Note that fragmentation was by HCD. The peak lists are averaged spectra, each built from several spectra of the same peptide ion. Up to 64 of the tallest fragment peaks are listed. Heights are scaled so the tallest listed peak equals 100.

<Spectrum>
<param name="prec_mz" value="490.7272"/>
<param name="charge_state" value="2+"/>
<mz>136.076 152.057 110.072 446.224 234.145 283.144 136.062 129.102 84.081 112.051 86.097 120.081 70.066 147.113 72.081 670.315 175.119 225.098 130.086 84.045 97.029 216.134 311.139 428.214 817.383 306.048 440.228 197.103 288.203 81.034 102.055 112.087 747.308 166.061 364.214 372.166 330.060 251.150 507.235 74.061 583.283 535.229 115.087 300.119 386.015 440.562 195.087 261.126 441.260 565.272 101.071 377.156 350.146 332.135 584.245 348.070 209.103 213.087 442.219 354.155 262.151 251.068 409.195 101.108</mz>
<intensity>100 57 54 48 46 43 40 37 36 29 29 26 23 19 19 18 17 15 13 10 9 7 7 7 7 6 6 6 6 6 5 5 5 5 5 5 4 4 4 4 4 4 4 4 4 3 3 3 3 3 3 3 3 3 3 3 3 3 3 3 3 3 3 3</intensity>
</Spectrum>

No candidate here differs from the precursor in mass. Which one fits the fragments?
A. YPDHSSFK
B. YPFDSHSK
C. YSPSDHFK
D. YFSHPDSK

Best fit: D

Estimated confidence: 99%
Matched peaks: immonium P at 70.066, immonium K-NH3 at 84.081, immonium K at 101.108, immonium H at 110.072, immonium F at 120.081, y1-H2O at 129.102, y1-NH3 at 130.086, immonium Y at 136.076, y1 at 147.113, SH-CO internal at 197.103, PD internal at 213.087, y2-H2O at 216.134, SH internal at 225.098, y2 at 234.145, a2 at 283.144, PDS internal at 300.119, b2 at 311.139, HPD internal at 350.146, FSH-H2O internal at 354.155, FSH internal at 372.166, y7++ at 409.195, y4-H2O at 428.214, y4 at 446.224, a4 at 507.235, b4 at 535.229, y5-H2O at 565.272, y5 at 583.283, y6 at 670.315, b6 at 747.308, y7 at 817.383